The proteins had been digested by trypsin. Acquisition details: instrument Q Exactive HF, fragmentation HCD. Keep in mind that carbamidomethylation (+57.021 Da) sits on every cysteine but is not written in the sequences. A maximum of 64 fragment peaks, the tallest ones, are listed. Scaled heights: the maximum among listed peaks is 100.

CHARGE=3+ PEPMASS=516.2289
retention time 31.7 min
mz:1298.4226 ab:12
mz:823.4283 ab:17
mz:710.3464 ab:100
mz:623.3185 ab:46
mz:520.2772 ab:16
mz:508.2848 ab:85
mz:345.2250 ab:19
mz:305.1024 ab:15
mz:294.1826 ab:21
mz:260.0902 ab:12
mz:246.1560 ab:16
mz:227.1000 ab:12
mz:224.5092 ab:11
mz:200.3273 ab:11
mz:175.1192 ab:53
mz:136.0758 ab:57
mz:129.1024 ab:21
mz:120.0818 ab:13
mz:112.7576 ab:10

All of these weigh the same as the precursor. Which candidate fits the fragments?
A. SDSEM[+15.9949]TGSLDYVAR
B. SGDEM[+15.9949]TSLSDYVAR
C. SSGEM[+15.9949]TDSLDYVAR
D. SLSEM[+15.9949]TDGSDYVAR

Option: B; peptide: SGDEM[+15.9949]TSLSDYVAR. Matching b and y ions: 6 for A, 8 for B, 6 for C and 6 for D.

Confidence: 99%
Assignments: 136.0758 (immonium Y) | 175.1192 (y1) | 246.1560 (y2) | 260.0902 (b3) | 345.2250 (y3) | 508.2848 (y4) | 623.3185 (y5) | 710.3464 (y6) | 823.4283 (y7)